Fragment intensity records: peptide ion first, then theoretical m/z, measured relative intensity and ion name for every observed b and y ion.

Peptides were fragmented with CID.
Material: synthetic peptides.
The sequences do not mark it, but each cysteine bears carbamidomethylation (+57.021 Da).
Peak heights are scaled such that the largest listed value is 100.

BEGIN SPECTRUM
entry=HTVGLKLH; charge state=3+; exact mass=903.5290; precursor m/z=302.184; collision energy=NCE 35
156.077 [90] [y1]
199.132 [10] [y3(2+)]
239.114 [20] [b2]
255.674 [30] [y4(2+)]
269.161 [60] [y2]
284.184 [40] [y5(2+)]
333.719 [20] [y6(2+)]
338.182 [20] [b3]
375.237 [40] [b7(2+)]
384.242 [100] [y7(2+)]
395.204 [100] [b4]
397.256 [90] [y3]
508.288 [20] [b5]
567.361 [20] [y5]
END SPECTRUM

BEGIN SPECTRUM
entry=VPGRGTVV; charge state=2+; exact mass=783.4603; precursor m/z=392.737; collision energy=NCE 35
118.086 [2] [y1]
197.128 [2] [b2]
217.155 [2] [y2]
284.664 [2] [b6(2+)]
334.198 [26] [b7(2+)]
343.203 [100] [y7(2+)]
568.320 [6] [b6]
588.346 [11] [y6]
667.389 [11] [b7]
685.399 [12] [y7]
END SPECTRUM

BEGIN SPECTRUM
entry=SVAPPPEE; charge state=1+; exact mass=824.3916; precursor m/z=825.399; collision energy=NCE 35
374.156 [3] [y3]
471.209 [5] [y4]
568.261 [100] [y5]
639.298 [7] [y6]
678.346 [2] [b7]
END SPECTRUM

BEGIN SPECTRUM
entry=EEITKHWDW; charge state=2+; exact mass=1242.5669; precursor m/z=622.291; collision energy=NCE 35
205.097 [12] [y1]
259.092 [14] [b2]
320.124 [20] [y2]
372.177 [3] [b3]
436.706 [12] [y6(2+)]
462.732 [3] [b7(2+)]
473.224 [1] [b4]
493.248 [39] [y7(2+)]
506.203 [14] [y3]
520.246 [100] [b8(2+)]
557.769 [13] [y8(2+)]
601.319 [6] [b5]
643.262 [19] [y4]
738.378 [4] [b6]
771.357 [16] [y5]
872.405 [38] [y6]
924.457 [17] [b7]
985.489 [17] [y7]
1039.484 [16] [b8]
END SPECTRUM

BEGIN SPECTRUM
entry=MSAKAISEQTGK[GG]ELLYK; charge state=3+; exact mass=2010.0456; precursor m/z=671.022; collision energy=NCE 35
212.134 [2] [y3(2+)]
219.080 [6] [b2]
290.117 [5] [b3]
301.670 [1] [b6(2+)]
310.176 [66] [y2]
345.186 [10] [b7(2+)]
409.707 [8] [b8(2+)]
418.212 [25] [b4]
423.260 [45] [y3]
454.266 [17] [y6(2+)]
473.737 [15] [b9(2+)]
482.777 [38] [y7(2+)]
489.249 [20] [b5]
524.261 [25] [b10(2+)]
533.301 [56] [y8(2+)]
536.344 [45] [y4]
552.771 [8] [b11(2+)]
597.330 [23] [y9(2+)]
602.333 [92] [b6]
661.851 [68] [y10(2+)]
665.387 [29] [y5]
689.365 [34] [b7]
705.367 [46] [y11(2+)]
738.362 [25] [b13(2+)]
761.909 [20] [y12(2+)]
794.904 [36] [b14(2+)]
797.428 [50] [y13(2+)]
818.408 [56] [b8]
851.446 [78] [b15(2+)]
861.475 [37] [y14(2+)]
896.994 [74] [y15(2+)]
907.525 [28] [y6]
932.977 [43] [b16(2+)]
940.510 [78] [y16(2+)]
946.466 [49] [b9]
964.546 [100] [y7]
1047.514 [29] [b10]
1065.594 [52] [y8]
1104.535 [11] [b11]
1193.652 [5] [y9]
1346.673 [3] [b12]
1409.727 [1] [y11]
END SPECTRUM

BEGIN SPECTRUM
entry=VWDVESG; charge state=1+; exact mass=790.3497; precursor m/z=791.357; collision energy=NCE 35
286.155 [8] [b2]
292.114 [1] [y3]
391.182 [3] [y4]
401.182 [42] [b3]
500.250 [41] [b4]
506.209 [8] [y5]
629.293 [100] [b5]
692.289 [2] [y6]
716.325 [55] [b6]
END SPECTRUM

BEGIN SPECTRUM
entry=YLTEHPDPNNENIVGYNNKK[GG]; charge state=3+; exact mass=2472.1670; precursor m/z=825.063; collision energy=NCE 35
261.156 [4] [y1]
277.155 [3] [b2]
322.656 [1] [b5(2+)]
389.251 [6] [y2]
390.704 [2] [y5(2+)]
419.214 [3] [y6(2+)]
428.695 [1] [b7(2+)]
468.749 [9] [y7(2+)]
477.222 [2] [b8(2+)]
503.294 [9] [y3]
507.245 [2] [b4]
525.291 [4] [y8(2+)]
582.312 [6] [y9(2+)]
591.265 [4] [b10(2+)]
617.337 [22] [y4]
644.304 [12] [b5]
655.786 [11] [b11(2+)]
703.855 [9] [y11(2+)]
712.807 [62] [b12(2+)]
741.357 [2] [b6]
760.876 [38] [y12(2+)]
769.350 [92] [b13(2+)]
780.400 [22] [y5]
809.403 [41] [y13(2+)]
837.421 [100] [y6]
847.394 [6] [b15(2+)]
856.384 [23] [b7]
866.916 [3] [y14(2+)]
915.442 [24] [y15(2+)]
928.926 [5] [b16(2+)]
936.490 [95] [y7]
983.972 [10] [y16(2+)]
985.948 [2] [b17(2+)]
1042.969 [1] [b18(2+)]
1049.574 [8] [y8]
1067.479 [3] [b9]
1099.017 [3] [y18(2+)]
1107.016 [10] [b19(2+)]
1163.617 [7] [y9]
1181.522 [5] [b10]
1292.659 [2] [y10]
1310.565 [4] [b11]
1406.702 [2] [y11]
1424.608 [7] [b12]
1520.745 [1] [y12]
1537.692 [7] [b13]
1636.760 [1] [b14]
END SPECTRUM

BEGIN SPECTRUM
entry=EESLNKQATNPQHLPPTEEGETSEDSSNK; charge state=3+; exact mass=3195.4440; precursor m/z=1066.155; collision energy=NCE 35
435.220 [7] [y4]
550.247 [3] [y5]
573.251 [2] [b5]
679.289 [2] [y6]
701.346 [1] [b6]
739.355 [19] [b13(2+)]
755.313 [3] [y14(2+)]
766.321 [3] [y7]
795.897 [55] [b14(2+)]
803.839 [100] [y15(2+)]
829.405 [4] [b7]
844.424 [4] [b15(2+)]
860.381 [7] [y16(2+)]
867.369 [6] [y8]
900.442 [3] [b8]
928.911 [9] [y17(2+)]
943.474 [3] [b17(2+)]
992.940 [2] [y18(2+)]
996.412 [2] [y9]
1001.490 [5] [b9]
1007.995 [3] [b18(2+)]
1041.467 [25] [y19(2+)]
1053.433 [5] [y10]
1098.488 [11] [y20(2+)]
1101.027 [1] [b20(2+)]
1115.533 [9] [b10]
1149.012 [9] [y21(2+)]
1165.548 [3] [b21(2+)]
1182.476 [6] [y11]
1184.530 [12] [y22(2+)]
1212.585 [2] [b11]
1216.072 [2] [b22(2+)]
1248.560 [4] [y23(2+)]
1259.588 [2] [b23(2+)]
1311.518 [3] [y12]
1312.607 [5] [y24(2+)]
1324.109 [5] [b24(2+)]
1340.644 [7] [b12]
1369.629 [6] [y25(2+)]
1381.623 [21] [b25(2+)]
1412.566 [1] [y13]
1425.139 [2] [b26(2+)]
1426.171 [2] [y26(2+)]
1469.687 [2] [y27(2+)]
1477.703 [3] [b13]
1509.619 [9] [y14]
1590.787 [30] [b14]
1606.672 [83] [y15]
1719.755 [5] [y16]
END SPECTRUM